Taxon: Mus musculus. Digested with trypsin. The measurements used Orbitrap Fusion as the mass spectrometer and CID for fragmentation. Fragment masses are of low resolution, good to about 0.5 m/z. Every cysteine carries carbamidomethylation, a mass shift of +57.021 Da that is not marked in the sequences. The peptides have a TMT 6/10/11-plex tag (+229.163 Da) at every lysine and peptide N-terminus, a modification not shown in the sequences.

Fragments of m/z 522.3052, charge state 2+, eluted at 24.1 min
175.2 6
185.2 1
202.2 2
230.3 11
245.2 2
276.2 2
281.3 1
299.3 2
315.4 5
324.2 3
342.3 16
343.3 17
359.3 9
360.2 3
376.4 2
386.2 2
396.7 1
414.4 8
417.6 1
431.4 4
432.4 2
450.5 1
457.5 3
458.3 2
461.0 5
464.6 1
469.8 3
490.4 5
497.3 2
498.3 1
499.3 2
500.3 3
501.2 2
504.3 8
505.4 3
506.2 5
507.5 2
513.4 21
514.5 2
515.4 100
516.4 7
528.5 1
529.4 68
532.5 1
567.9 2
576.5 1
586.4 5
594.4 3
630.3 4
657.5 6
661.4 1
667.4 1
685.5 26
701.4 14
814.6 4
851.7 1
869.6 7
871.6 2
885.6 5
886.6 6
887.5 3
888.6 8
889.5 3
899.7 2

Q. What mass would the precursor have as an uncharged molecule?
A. 1042.596 Da, where the mass equals 2 times (m/z − 1.00728).

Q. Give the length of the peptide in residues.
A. It has 8 residues.

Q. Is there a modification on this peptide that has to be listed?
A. No, nothing to report.

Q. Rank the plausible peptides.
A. LADGVPSR
Assignment confidence: almost certain

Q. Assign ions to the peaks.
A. 175.2: y1, 315.4: a1, 342.3: y3-NH3 or y7-H2O 2+, 343.3: b1, 359.3: y3, 360.2: y3 iso1, 414.4: b2, 513.4: prec-H2O 2+, 515.4: y5, 516.4: y5 iso1, 529.4: b3, 586.4: b4, 630.3: y6, 657.5: a5, 685.5: b5, 701.4: y7, 869.6: b7

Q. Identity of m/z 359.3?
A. The peak at m/z 359.3 is assigned to y3, which represents the last 3 residues (PSR), charge 1+.

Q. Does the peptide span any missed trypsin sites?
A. No missed cleavages.

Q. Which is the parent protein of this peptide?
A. Immunoglobulin kappa chain variable 12-41 (Igkv12-41, P01635), residues 74 to 81; number of other genes with the same peptide: 9.